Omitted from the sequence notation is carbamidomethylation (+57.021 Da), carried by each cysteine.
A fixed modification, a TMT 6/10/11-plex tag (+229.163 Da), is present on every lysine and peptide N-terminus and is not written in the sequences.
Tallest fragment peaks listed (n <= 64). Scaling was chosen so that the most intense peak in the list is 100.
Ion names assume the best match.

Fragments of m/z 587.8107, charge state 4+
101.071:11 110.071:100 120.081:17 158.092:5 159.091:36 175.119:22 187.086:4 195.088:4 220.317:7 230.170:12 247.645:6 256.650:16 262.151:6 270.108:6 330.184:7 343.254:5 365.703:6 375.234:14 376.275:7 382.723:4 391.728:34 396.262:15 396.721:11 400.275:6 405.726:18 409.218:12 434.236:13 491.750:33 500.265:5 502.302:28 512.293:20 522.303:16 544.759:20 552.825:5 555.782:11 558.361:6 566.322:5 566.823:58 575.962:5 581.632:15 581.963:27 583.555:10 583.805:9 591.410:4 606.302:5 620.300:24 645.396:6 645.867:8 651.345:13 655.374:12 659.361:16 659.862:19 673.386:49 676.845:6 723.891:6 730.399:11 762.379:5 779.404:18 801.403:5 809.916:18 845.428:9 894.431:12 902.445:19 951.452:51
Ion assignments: y1 at 175.119 | y3 at 375.234 | y4 at 512.293 | y4^2+ at 256.650 | y5 at 659.361 | y5^2+ at 330.184 | y6 at 730.399 | y6^2+ at 365.703 | y7 at 845.428 | y8 at 902.445 | b3^2+ at 396.262 | b5^2+ at 502.302 | b6^2+ at 566.823 | b7^2+ at 659.862 | b8^2+ at 723.891 | b10^2+ at 809.916 | y1-NH3 at 158.092 | y4-H2O^2+ at 247.645 | b7-NH3^2+ at 651.345 | b10-NH3^2+ at 801.403 | precursor-NH3^4+ at 583.555 | Imm-Q at 101.071 | Imm-H at 110.071 | Imm-F at 120.081 | Imm-W at 159.091 | intact tag at 230.170 | precursor-NH3^4+ 13C at 583.805
Sequences that fit: {"FGKPDEWQGDAFHTVR": "near certain"}
Share of listed intensity explained: 51%
Bonds covered: 11 of 15
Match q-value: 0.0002
Measured neutral mass: 2347.214 Da

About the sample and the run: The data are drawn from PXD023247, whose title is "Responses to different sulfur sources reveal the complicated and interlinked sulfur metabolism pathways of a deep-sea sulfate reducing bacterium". Sample source (organism): Oceanidesulfovibrio marinus. Recorded for this sample: run type: fraction series; strain: CS1; material: cells. Proteins were subjected to digestion with trypsin. Setup: Q Exactive Plus, HCD.